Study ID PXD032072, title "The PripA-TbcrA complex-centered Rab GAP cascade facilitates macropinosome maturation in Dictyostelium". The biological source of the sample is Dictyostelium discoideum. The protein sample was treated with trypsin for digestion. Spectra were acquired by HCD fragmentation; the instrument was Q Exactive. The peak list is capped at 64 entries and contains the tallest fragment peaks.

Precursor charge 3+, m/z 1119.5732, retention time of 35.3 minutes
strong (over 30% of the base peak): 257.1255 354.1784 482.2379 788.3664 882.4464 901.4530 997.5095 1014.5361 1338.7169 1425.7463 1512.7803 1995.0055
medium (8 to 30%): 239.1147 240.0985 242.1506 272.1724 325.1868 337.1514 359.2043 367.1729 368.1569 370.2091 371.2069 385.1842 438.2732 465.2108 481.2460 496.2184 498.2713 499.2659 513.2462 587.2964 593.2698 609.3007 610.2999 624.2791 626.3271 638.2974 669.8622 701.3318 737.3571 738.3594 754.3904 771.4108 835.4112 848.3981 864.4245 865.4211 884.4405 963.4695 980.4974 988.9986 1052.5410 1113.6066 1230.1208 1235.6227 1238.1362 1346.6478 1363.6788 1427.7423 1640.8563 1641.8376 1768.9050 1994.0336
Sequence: LQQQQQQPQQQPQQQSSPQVIISNNNSPR (99%)
Formula: C138H226N48O50
Calculated mass: 3355.6617 Da
Matched intensity: 76%
Bonds covered: 21 of 28
Source protein: PH domain-containing protein DDB_G0275795 (DDB_G0275795, Q1ZXL0)
Assigned peaks: b(2) (242.1506), internal QQ (257.1255), y(2) (272.1724), internal PQV (325.1868), internal QQP (354.1784), y(3) (359.2043), b(3) (370.2091), internal QQQ (385.1842), internal PQVI (438.2732), b(4)-NH3 (481.2460), internal QQQP (482.2379), b(4) (498.2713), internal QQQQ (513.2462), y(5) (587.2964), b(5)-NH3 (609.3007), b(5) (626.3271), y(12)^2 (669.8622), y(6) (701.3318), b(6)-NH3 (737.3571), b(6) (754.3904), y(7) (788.3664), b(7)-H2O (864.4245), b(7)-NH3 (865.4211), b(7) (882.4464), y(8) (901.4530), y(18)-NH3^2 (988.9986), y(18)^2 (997.5095), y(9) (1014.5361), y(19)-H2O^2 (1052.5410), y(10) (1113.6066), b(10) (1235.6227), y(22)^2 (1238.1362), y(12) (1338.7169), b(11)-NH3 (1346.6478), b(11) (1363.6788), y(13) (1425.7463), y(14) (1512.7803), y(15) (1640.8563), y(16) (1768.9050), y(18) (1994.0336)